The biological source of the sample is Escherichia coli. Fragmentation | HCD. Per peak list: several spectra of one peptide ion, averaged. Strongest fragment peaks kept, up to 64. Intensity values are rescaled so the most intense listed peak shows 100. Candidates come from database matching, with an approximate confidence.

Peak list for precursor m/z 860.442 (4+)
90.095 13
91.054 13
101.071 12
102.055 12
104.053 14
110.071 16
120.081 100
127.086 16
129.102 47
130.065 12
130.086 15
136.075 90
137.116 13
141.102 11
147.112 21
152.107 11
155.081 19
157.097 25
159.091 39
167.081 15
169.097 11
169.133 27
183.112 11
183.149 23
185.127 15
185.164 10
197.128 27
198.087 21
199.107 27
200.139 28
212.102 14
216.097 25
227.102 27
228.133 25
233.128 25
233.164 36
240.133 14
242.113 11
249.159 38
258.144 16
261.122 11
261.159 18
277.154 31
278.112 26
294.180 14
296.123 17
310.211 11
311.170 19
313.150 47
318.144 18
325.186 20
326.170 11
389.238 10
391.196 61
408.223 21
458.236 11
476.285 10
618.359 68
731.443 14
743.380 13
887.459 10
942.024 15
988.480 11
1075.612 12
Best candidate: FLNTLYTMGPSPEPNM(cam)TILWSEKLPLNFK
Reliability: about even, 40%
Alternative assignments: FLNTLYTM(cam)GPSPEPNMTILWSEKLPLNFK [about even, 40%]; FLNTLYTMGPSPE(cam)PNMTILWSEKLPLNFK [less likely, 5%]; other [less likely, 15%]
From protein: Formate acetyltransferase 1 (pflB, P09373)
Organism: Escherichia coli
Ion assignments (best match): {"120.08": "immonium F", "136.08": "immonium Y", "618.36": "y(5)", "391.20": "y(3)-NH3", "129.10": "y(1)-H2O", "159.09": "immonium W", "233.16": "a(2)", "277.15": "y(2)-NH3", "408.22": "y(3)", "147.11": "y(1)", "325.19": "int(PLN)", "261.16": "b(2)", "130.09": "y(1)-NH3", "294.18": "y(2)", "731.44": "y(6)", "104.05": "immonium M", "102.06": "immonium E", "1075.61": "y(9)", "242.11": "int(GPS)", "458.24": "b(4)-H2O"}